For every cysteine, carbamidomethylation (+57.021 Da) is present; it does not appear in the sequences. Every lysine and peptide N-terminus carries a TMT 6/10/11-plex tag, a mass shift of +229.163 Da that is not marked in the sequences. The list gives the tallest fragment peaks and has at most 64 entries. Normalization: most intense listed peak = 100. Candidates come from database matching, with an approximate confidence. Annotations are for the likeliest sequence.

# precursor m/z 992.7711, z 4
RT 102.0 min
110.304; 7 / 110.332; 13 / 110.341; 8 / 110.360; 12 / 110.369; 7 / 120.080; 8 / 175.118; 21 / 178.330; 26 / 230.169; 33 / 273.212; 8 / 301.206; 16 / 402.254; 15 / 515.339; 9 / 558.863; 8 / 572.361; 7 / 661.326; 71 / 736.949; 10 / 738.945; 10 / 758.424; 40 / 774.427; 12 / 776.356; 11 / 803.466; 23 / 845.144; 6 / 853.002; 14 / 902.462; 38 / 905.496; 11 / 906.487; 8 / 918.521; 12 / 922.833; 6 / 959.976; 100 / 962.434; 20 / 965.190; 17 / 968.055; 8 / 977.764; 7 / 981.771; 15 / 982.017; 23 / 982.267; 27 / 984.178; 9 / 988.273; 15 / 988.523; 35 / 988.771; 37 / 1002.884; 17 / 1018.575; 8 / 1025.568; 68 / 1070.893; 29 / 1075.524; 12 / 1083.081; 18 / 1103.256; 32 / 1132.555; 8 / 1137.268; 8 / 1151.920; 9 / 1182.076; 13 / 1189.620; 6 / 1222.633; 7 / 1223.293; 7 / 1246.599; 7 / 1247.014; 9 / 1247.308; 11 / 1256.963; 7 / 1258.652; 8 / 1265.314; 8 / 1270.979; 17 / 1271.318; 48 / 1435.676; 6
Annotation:
| m/z | ion |
|---|---|
| 120.08 | imm(F) |
| 175.12 | y1 |
| 230.17 | whole tag |
| 273.21 | a1 |
| 301.21 | b1 |
| 402.25 | b2 |
| 515.34 | b3 |
| 572.36 | b4 |
| 661.33 | y6 |
| 738.95 | b10++ |
| 758.42 | b6 |
| 774.43 | b17+++ |
| 776.36 | y7 |
| 803.47 | b11++ |
| 845.14 | b19+++ |
| 853.00 | b12++ |
| 902.46 | y15++ |
| 905.50 | b7 |
| 918.52 | b13++ |
| 959.98 | y16++ |
| 962.43 | y8 |
| 965.19 | b22+++ |
| 968.06 | b14++ |
| 984.18 | y23+++ |
| 988.27 | precursor-H2O++++ |
| 988.52 | precursor-NH3++++ |
| 988.77 | precursor-NH3++++ iso1 |
| 1002.88 | b23+++ |
| 1018.58 | b8 |
| 1025.57 | b15++ |
| 1070.89 | y25+++ |
| 1075.52 | y9 |
| 1083.08 | b16++ |
| 1103.26 | b25+++ |
| 1151.92 | y28+++ |
| 1182.08 | y20++ |
| 1189.62 | y29+++ |
| 1223.29 | y30+++ |
| 1246.60 | y21++ |
| 1265.31 | b30+++ |
| 1435.68 | y12 |
Plausible peptides:
  ATIGADFLTKEVMVDDRLVTMQIWDTAGQER (99%)
PTMs: only the fixed ones
Monoisotopic mass: 3967.0589 Da
Precursor error: -0.9 ppm
Intensity explained: 74%
Bonds covered: 21 of 30
Species: Homo sapiens
Order not shown by the fragments: A5-D6, T9-K10, L18-V19, T20-Q22, T26-E30

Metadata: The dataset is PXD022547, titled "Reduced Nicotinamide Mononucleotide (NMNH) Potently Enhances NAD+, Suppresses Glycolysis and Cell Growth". Species sampled: Homo sapiens. Sample conditions: material: cultured cells. Protein digestion was performed with trypsin. How were the spectra acquired? On Orbitrap Fusion Lumos, using HCD.